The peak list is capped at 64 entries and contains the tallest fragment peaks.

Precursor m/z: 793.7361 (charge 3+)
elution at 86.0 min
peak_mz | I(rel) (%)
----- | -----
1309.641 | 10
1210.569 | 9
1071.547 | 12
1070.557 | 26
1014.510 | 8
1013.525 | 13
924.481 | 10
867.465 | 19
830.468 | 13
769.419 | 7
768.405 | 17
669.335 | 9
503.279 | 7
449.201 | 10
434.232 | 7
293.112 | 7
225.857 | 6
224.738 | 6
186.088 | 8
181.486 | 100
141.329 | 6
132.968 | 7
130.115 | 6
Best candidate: GLVHDFVVGQQEGPADQVAADVK, probability 0.90
Mods: none
Chemical formula: C104H163N29O35
Calculated mass: 2378.1866 Da
Backbone bonds with an ion: 7 of 22
Protein: MMS19 nucleotide excision repair protein homolog (MMS19, Q96T76)
Position in protein: 18-40
Organism: Homo sapiens
Neutral mass: 2378.186 Da
Cleavage: one end was not made by the enzyme
Order taken from the database: G1-F6, Q10-E12, P14-V18, A19-K23
Peak assignments: {"y5": 503.279, "y10": 1013.525, "y11": 1070.557, "b6": 669.335, "b7": 768.405, "b8": 867.465, "b8(2+)": 434.232, "b9": 924.481, "b12": 1309.641}

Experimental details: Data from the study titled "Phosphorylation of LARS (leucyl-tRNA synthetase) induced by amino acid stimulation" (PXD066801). The sample was obtained from Homo sapiens. The study asks which post-translational modifications leucyl-tRNA synthetase (LARS) acquires when cells are stimulated with amino acids, linked to its lysosomal, mTORC1-activating role. FLAG-tagged LARS expressed in HEK293T cells was affinity-purified after 24 h amino acid starvation or after 1 h amino acid restimulation, and the LARS gel band was analysed for phosphorylation. Enzyme: trypsin. Run on Orbitrap Eclipse.